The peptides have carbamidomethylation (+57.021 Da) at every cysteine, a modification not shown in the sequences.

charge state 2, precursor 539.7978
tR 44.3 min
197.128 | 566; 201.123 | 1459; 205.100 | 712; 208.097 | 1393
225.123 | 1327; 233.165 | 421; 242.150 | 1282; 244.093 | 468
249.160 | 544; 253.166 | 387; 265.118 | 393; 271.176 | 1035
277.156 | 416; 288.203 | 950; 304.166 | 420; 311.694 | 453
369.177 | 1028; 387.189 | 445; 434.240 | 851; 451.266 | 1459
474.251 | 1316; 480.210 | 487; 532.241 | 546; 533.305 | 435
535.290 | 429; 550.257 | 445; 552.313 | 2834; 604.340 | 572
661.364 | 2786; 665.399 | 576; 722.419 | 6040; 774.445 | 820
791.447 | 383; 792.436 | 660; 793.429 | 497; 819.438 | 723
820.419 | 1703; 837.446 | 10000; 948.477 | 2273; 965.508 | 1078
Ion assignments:
y7	837.446
y6	722.419
y4	552.313
y8-NH3	948.477
y7-NH3	820.419
y3	451.266
b2-NH3	225.123
y8-H2O++	474.251
b2	242.150
y8	965.508
y2-NH3	271.176
y2	288.203
y3-NH3	434.240
y7-H2O	819.438
y5	665.399
internal-YL-CO	249.160
internal-QN(deam)	244.093
internal-N(deam)GLT	387.189
y4-NH3	535.290
internal-YL	277.156
internal-TY	265.118
Likeliest peptide: LQN(deam)GLTYLR
Confidence: firm
Molecular formula: C48H79N13O15; Theoretical neutral mass: 1077.5819 Da; Mass error: -0.8 ppm; Share of listed intensity explained: 71%; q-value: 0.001; Protein match: Uncharacterized protein (LMXM_10_0960, E9ANA6); Taxon: Leishmania mexicana; Measured neutral mass: 1077.581 Da; Order taken from the database: L8-R9

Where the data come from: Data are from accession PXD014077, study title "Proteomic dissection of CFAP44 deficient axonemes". Taxonomy: Leishmania mexicana MHOM/GT/2001/U1103. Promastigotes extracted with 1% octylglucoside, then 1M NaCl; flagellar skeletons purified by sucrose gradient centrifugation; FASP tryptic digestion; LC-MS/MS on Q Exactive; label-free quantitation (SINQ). The sample: strain: MHOM/GT/2001/U1103 Cas9 T7; material: flagellar skeletons (axonemes) of promastigotes; genotype: parental (Cas9 T7); extract: detergent- and salt-insoluble flagellar skeleton fraction. Cleaved with trypsin. Acquisition: HCD on Q Exactive.